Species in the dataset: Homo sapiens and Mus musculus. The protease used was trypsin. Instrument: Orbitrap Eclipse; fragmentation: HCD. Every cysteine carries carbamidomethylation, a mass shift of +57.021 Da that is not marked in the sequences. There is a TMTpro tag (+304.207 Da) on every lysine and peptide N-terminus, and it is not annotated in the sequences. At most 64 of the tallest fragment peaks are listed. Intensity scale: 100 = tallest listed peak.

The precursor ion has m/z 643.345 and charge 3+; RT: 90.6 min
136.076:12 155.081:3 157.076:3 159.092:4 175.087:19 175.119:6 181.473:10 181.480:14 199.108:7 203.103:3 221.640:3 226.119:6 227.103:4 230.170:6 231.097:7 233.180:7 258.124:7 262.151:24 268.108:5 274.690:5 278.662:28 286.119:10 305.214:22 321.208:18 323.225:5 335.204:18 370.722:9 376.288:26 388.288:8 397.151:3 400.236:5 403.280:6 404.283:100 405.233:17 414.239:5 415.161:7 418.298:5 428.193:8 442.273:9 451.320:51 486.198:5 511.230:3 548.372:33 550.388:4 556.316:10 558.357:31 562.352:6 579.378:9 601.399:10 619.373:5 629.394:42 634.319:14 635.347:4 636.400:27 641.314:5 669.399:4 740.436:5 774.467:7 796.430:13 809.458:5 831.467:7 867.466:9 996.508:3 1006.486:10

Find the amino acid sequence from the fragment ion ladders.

The neutral mass is 1927.013 Da for the 3+ precursor at m/z 643.345.

Here is the y series, read from the C-terminus and starting from water plus a proton (19.018):
y1 451.320: +432.302 = K(+304.21)
y2 579.378: +128.058 = Q
y3 636.400: +57.022 = G
y4 796.430: +160.030 = C(+57.02)
y5 867.466: +71.036 = A
y6 996.508: +129.042 = E
Remainder from the last y ion to MH+: 931.51 = residues left unassigned

Start at 1.007 (a proton) and follow the b series from the N-terminus:
b1 404.283: +403.276 = V with the terminal +304.21
b3 558.357: +154.074 = possibly G + P (order not shown)
b4 629.394: +71.037 = A
b? 831.467: +202.073 = possibly A + M, or D + S (order not shown)

b 831.467 plus y 996.508 differs from the neutral mass plus two protons by 101.05 = T

That gives V[gap 154.074]A[gap 202.073]TEACGQK; these steps do not settle the rest.

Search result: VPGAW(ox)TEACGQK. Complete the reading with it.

154.074 = PG (calculated 154.074)
202.073 = W(ox) (calculated 202.074)
Peptide mass: 1927.012 Da (calculated).

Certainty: fairly confident
Fragment ions: b1 = 404.28, y1 = 451.32, b4 = 629.39, b3 = 558.36, y3 = 636.40, a1 = 376.29, whole tag = 305.21, y4 = 796.43, a4 = 601.40, y5 = 867.47, y2 = 579.38, int. PGAW(ox) = 428.19, b5 = 831.47, int. TE = 231.10, y2-NH3 = 562.35, int. PGA = 226.12, y8-H2O²⁺ = 641.31, y3-NH3 = 619.37, imm. W = 159.09, int. PG = 155.08, int. TE-CO = 203.10, y6 = 996.51